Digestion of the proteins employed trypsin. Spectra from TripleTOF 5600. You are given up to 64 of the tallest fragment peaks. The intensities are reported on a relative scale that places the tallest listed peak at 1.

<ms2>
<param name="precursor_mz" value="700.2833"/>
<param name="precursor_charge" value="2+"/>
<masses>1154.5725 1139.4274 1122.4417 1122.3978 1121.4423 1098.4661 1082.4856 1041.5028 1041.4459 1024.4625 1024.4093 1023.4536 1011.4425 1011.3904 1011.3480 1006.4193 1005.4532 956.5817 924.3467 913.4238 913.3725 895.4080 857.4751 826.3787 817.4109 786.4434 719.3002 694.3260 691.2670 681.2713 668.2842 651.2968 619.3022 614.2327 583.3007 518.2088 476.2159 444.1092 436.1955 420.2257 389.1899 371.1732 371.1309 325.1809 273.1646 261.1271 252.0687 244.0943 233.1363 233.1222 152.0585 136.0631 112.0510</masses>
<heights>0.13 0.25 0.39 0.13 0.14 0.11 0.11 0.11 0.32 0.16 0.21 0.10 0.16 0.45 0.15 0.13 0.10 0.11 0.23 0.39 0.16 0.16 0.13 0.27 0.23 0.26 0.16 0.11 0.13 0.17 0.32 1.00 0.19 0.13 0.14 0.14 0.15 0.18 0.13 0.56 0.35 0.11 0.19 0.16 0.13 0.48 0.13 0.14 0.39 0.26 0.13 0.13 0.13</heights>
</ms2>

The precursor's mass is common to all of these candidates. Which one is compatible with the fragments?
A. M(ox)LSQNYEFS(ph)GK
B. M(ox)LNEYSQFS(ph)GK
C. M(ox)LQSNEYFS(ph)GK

Answer: C
Matched ions (b and y): 6 for A, 4 for B and 10 for C.

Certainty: 98%
Assignments:
233.14	a2
244.09	int. NE
261.13	b2
371.13	y3
371.17	b3-H2O
389.19	b3
420.23	y4-H3PO4
476.22	b4
518.21	y4
651.30	p-H3PO4++
668.28	p-CH4SO++
681.27	y5
691.27	p-H2O++
719.30	b6
826.38	y7-H3PO4
924.35	y7
1011.39	y8
1011.44	b8-H2O
1041.45	y9-H3PO4
1098.47	b9-H3PO4
1121.44	y9-H2O
1122.40	y9-NH3
1139.43	y9